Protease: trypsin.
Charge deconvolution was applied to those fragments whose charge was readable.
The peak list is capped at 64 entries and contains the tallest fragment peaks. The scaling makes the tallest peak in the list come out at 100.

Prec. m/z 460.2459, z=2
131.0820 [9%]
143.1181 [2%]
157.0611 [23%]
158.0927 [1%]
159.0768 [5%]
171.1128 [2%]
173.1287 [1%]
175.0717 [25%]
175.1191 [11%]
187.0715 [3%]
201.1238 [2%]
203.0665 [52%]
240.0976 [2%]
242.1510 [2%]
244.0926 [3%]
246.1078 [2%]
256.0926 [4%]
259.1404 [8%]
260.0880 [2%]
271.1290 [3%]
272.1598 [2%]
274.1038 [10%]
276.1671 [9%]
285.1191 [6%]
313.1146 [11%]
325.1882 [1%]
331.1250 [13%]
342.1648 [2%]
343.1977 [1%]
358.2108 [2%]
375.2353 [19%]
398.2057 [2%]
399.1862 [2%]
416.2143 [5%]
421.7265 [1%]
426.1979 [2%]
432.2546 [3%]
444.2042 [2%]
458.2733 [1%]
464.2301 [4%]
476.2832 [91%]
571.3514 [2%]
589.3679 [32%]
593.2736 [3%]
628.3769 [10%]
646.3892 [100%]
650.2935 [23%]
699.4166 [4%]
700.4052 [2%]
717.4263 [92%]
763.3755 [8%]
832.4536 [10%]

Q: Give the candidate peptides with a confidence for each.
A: SDAGLTVTR - 0.99

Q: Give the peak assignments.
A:
y6	646.3892
y7	717.4263
y4	476.2832
b2	203.0665
y5	589.3679
a2	175.0717
y3	375.2353
b4	331.1250
b4-H2O	313.1146
y1	175.1191
b3	274.1038
y6-H2O	628.3769
y8	832.4536
y2	276.1671
y2-NH3	259.1404
internal DA-CO	159.0768
y7-H2O	699.4166
b3-H2O	256.0926
internal DAG	244.0926
internal DA	187.0715
internal AGL	242.1510
internal GLT	272.1598
y7-NH3	700.4052
internal GL-CO	143.1181
y3-NH3	358.2108
y5-H2O	571.3514
b5-H2O	426.1979
internal GL	171.1128
internal TV	201.1238
a3	246.1078
y1-NH3	158.0927
y4-H2O	458.2733
internal TV-CO	173.1287
internal AGLT	343.1977

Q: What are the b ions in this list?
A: b2, b3 and b4.

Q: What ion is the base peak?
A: Ion: y6. m/z: 646.3892. Corresponds to the last 6 residues (GLTVTR), charge 1+.

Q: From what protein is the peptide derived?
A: Electron transfer flavoprotein subunit beta (LOC113505026, A0A7E5WRD6, Trichoplusia ni), residues 154 to 162.